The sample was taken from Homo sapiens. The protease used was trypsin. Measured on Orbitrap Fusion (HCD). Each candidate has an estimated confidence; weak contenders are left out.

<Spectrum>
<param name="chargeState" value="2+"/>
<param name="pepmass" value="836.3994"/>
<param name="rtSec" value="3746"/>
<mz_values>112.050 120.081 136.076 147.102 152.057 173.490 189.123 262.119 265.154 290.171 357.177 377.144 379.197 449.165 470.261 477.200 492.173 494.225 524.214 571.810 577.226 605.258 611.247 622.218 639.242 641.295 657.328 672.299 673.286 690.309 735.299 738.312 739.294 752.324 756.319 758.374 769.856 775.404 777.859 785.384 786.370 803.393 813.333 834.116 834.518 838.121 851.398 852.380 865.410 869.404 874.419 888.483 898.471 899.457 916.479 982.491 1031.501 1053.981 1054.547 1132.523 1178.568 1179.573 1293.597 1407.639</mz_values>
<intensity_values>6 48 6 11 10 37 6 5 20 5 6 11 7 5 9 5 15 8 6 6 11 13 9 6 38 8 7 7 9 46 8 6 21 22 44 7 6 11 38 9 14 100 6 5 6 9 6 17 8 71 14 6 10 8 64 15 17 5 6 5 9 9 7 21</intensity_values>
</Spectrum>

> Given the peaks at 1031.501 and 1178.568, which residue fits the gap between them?
Peak-to-peak difference 147.067; matches phenylalanine (F), residue mass 147.068.

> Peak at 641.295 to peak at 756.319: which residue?
A gap of 115.024 fits aspartate (D), residue mass 115.027.

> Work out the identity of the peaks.
803.39 [b_7] | 869.40 [y_7] | 916.48 [b_8] | 120.08 [imm F] | 690.31 [b_6] | 756.32 [y_6] | 739.29 [y_6-NH3] | 1407.64 [b_12] | 265.15 [y_2] | 1031.50 [b_9] | 852.38 [y_7-NH3] | 492.17 [internal DFDN] | 982.49 [y_8] | 786.37 [b_7-NH3] | 577.23 [b_5] | 377.14 [internal FDN] | 898.47 [b_8-H2O] | 470.26 [internal DQLI] | 785.38 [b_7-H2O] | 673.29 [b_6-NH3] | 1179.57 [b_10 13C] | 1178.57 [b_10] | 641.30 [y_5] | 899.46 [b_8-NH3] | 494.23 [y_4] | 379.20 [y_3] | 672.30 [b_6-H2O] | 1293.60 [b_11] | 738.31 [y_6-H2O] | 357.18 [internal DQL] | 888.48 [a_8] | 524.21 [internal FDNF] | 851.40 [y_7-H2O] | 449.17 [b_4] | 262.12 [internal NF] | 477.20 [y_4-NH3]

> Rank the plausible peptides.
FADDQLIIDFDNFV - 0.99